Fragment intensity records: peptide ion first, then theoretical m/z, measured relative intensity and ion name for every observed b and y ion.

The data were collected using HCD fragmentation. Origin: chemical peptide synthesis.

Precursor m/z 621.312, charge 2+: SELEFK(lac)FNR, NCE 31
175.119: 8031 = y1+ / 217.082: 9999 = b2+ / 289.162: 1942 = y2+ / 330.166: 2597 = b3+ / 436.230: 2298 = y3+ / 477.234: 580 = b7++ / 513.274: 392 = y7++ / 606.277: 967 = b5+
636.346: 1055 = y4+ / 783.415: 2085 = y5+ / 912.457: 1001 = y6+ / 1025.542: 462 = y7+

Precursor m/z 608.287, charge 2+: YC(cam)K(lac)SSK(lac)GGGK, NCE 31
147.113: 6157 = y1+ / 204.134: 2091 = y2+ / 261.156: 2118 = y3+ / 318.177: 7963 = y4+ / 349.644: 701 = b5++ / 506.724: 318 = b8++ / 518.293: 862 = y5+ / 605.325: 1848 = y6+
692.357: 9999 = y7+ / 892.473: 7958 = y8+

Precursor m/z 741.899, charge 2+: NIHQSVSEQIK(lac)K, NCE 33
147.113: 1970 = y1+ / 228.134: 452 = b2+ / 347.229: 9867 = y2+ / 365.193: 5473 = b3+ / 448.217: 201 = b8++ / 460.313: 2374 = y3+ / 493.252: 2304 = b4+ / 512.246: 419 = b9++
559.806: 372 = y9++ / 580.284: 1095 = b5+ / 588.372: 1567 = y4+ / 628.336: 9999 = y10++ / 679.352: 1240 = b6+ / 684.878: 556 = y11++ / 717.414: 801 = y5+ / 766.384: 675 = b7+
804.446: 3347 = y6+ / 895.427: 1438 = b8+ / 903.515: 2243 = y7+ / 990.547: 8246 = y8+ / 1023.485: 3672 = b9+ / 1118.605: 5117 = y9+ / 1136.569: 2683 = b10+ / 1255.664: 3484 = y10+
1336.686: 610 = b11+

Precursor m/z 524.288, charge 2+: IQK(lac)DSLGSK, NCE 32
147.113: 6030 = y1+ / 234.145: 1346 = y2+ / 242.150: 4201 = b2+ / 291.166: 2842 = y3+ / 379.208: 336 = b6++ / 404.250: 796 = y4+ / 442.266: 1755 = b3+ / 451.235: 203 = b8++
467.746: 1920 = y8++ / 491.282: 2376 = y5+ / 606.309: 5756 = y6+ / 806.425: 9999 = y7+ / 814.430: 92 = b7+ / 934.484: 2379 = y8+

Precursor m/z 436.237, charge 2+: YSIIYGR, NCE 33
175.119: 3984 = y1+ / 232.140: 1311 = y2+ / 251.103: 2041 = b2+ / 254.648: 80 = y4++ / 364.187: 161 = b3+ / 395.204: 6747 = y3+ / 477.271: 62 = b4+ / 508.288: 9999 = y4+
621.372: 7758 = y5+ / 708.404: 9438 = y6+

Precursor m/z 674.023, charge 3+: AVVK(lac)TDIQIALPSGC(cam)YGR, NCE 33
171.113: 5878 = b2+ / 175.119: 5175 = y1+ / 270.181: 931 = b3+ / 343.690: 635 = b6++ / 400.232: 1263 = b7++ / 464.261: 2514 = b8++ / 470.297: 2600 = b4+ / 520.803: 838 = b9++
571.345: 1238 = b5+ / 612.256: 954 = y5+ / 686.372: 4072 = b6+ / 799.456: 4201 = b7+ / 875.943: 1046 = y15++ / 927.515: 9999 = b8+ / 1040.599: 1034 = b9+

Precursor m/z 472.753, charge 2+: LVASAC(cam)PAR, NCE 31
175.119: 3134 = y1+ / 213.160: 3818 = b2+ / 284.197: 349 = b3+ / 287.642: 150 = y5++ / 331.158: 399 = y6++ / 343.209: 1683 = y3+ / 371.229: 236 = b4+ / 416.211: 507 = y8++
442.266: 49 = b5+ / 503.239: 1083 = y4+ / 574.277: 1647 = y5+ / 602.297: 242 = b6+ / 661.309: 2710 = y6+ / 732.346: 9999 = y7+ / 770.387: 75 = b8+ / 831.414: 726 = y8+